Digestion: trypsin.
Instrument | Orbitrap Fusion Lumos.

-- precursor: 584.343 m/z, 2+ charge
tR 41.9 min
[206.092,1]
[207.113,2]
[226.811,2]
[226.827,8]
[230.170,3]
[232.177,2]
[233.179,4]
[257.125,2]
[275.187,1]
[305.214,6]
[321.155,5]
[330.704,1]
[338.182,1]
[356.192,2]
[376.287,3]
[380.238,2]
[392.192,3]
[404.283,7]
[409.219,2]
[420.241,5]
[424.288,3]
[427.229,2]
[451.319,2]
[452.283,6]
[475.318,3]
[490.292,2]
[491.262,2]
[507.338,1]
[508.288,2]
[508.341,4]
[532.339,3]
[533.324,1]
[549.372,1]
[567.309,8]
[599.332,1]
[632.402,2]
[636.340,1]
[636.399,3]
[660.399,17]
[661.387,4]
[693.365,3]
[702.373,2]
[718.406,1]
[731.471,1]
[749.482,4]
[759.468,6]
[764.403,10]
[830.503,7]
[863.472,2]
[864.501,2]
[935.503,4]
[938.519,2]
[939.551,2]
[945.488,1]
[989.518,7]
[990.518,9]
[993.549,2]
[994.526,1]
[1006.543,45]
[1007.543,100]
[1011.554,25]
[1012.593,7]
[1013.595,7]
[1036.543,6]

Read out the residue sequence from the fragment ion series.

Precursor m/z 584.343 at 2+ works out to 1166.671 Da neutral mass.

y ions: C-terminus first, starting mass water plus a proton (19.018):
y2 338.182: +319.164 = a gap (could be R + Y, in either order)
y3 409.219: +71.037 = A
y4 508.288: +99.069 = V
y5 636.340: +128.052 = Q
y6 693.365: +57.025 = G
y7 764.403: +71.038 = A
Mass difference, last y ion to MH+: 403.28 = V with the terminal +304.21

b ladder from the N-terminus, baseline proton = 1.007:
b1 404.283: +403.276 = V with the terminal +304.21
b2 475.318: +71.035 = A
b3 532.339: +57.021 = G
b4 660.399: +128.060 = Q
b5 759.468: +99.069 = V
b6 830.503: +71.035 = A
From the last b ion to the whole peptide (MH+, less water): 319.17 = a gap (could be R + Y, in either order)

So far the sequence reads (tmtpro)-VAGQVA<gap 319.164>, with masses in place of the unread parts.

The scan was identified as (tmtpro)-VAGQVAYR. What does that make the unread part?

YR weighs 319.164, for the gap of 319.164.
Its calculated mass is 1166.673 Da, and the precursor gives 1166.671.

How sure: almost certain, 99%
Assignments: [(305.214, "intact tag"), (321.155, "y2-17"), (338.182, "y2"), (376.287, "a1"), (392.192, "y3-17"), (404.283, "b1"), (409.219, "y3"), (475.318, "b2"), (491.262, "y4-17"), (508.288, "y4"), (532.339, "b3"), (632.402, "a4"), (636.340, "y5"), (660.399, "b4"), (693.365, "y6"), (731.471, "a5"), (759.468, "b5"), (764.403, "y7"), (830.503, "b6")]